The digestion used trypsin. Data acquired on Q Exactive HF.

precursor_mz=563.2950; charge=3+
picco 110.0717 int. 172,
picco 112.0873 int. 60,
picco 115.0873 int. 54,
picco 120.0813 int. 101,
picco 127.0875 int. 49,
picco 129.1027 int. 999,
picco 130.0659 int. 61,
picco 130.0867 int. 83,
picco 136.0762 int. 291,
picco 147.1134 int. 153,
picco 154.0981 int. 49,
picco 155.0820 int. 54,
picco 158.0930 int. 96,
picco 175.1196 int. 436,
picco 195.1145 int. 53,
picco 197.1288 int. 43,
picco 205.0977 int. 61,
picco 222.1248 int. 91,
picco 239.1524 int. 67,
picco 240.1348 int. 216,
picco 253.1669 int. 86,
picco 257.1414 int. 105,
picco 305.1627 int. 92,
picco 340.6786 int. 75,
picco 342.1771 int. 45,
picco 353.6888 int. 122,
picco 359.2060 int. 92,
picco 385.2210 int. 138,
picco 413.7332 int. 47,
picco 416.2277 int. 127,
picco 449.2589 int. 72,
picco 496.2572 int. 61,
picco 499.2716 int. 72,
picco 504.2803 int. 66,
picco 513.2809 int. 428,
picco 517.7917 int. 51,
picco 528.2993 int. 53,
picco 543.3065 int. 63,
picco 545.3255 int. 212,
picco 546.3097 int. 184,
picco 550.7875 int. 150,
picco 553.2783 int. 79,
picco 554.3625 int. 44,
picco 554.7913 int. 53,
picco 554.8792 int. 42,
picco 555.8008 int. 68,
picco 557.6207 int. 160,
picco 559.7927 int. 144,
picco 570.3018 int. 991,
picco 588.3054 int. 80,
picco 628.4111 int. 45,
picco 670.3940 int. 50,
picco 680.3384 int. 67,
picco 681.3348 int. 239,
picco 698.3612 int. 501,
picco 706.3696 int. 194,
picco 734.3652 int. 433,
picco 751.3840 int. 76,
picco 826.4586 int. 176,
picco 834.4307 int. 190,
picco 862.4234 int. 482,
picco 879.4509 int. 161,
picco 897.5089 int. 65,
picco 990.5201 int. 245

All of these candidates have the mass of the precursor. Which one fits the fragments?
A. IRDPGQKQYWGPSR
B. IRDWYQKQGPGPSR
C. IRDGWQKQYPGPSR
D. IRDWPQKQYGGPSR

Best fit: B

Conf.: 99%
Peak identities: 570.3018 y6; 698.3612 y7; 862.4234 b6; 175.1196 y1; 734.3652 b5; 513.2809 y5; 136.0762 imm. Y; 990.5201 b7; 681.3348 y7-NH3; 706.3696 a5; 834.4307 a6; 826.4586 y8; 557.6207 parent-NH3³⁺; 550.7875 b8-H2O²⁺; 559.7927 b8²⁺; 385.2210 b3; 416.2277 y4; 257.1414 y5²⁺; 158.0930 y1-NH3; 359.2060 y3; 253.1669 b2-NH3; 588.3054 b9²⁺; 340.6786 y7-H2O²⁺; 496.2572 y5-NH3; 112.0873 imm. R-NH3; 155.0820 int. GP; 127.0875 b2-NH3²⁺; 413.7332 y8²⁺; 342.1771 y3-NH3